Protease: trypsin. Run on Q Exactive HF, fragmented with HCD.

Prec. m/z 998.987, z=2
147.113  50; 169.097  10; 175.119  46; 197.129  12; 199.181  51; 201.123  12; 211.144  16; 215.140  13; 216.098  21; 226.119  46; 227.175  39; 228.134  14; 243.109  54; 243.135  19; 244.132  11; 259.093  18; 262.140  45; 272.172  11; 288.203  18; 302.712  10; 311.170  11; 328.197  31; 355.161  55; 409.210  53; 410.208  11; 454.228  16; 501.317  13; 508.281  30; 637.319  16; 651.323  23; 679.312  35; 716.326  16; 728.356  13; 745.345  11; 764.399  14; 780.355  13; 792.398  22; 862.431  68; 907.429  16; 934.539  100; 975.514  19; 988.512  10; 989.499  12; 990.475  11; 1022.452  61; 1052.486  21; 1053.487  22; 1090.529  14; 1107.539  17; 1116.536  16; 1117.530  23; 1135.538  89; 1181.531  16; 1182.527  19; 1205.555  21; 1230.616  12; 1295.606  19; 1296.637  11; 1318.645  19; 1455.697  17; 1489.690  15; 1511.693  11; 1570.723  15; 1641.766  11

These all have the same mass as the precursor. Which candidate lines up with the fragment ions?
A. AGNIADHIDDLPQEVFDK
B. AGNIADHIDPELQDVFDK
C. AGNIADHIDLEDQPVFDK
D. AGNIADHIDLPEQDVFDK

AGNIADHIDDLPQEVFDK (A).

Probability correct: 0.99
Explained peaks: 147.113 y1; 262.140 y2; 409.210 y3; 508.281 y4; 637.319 y5; 862.431 y7; 975.514 y8; 1090.529 y9; 1205.555 y10; 1318.645 y11; 1455.697 y12; 728.356 y12++; 1570.723 y13; 1641.766 y14; 243.109 b3; 679.312 b7; 792.398 b8; 907.429 b9; 1022.452 b10; 1135.538 b11; 1489.690 b14; 745.345 b14++; 244.132 y2-H2O; 651.323 y11-NH3++; 410.208 b5-NH3; 1117.530 b11-H2O; 764.399 a8; 1107.539 a11; 990.475 precursor-NH3++; 211.144 internal LP; 226.119 internal PQ; 228.134 internal NI; 355.161 internal PQE; 454.228 internal DLPQ; 716.326 internal PQEVFD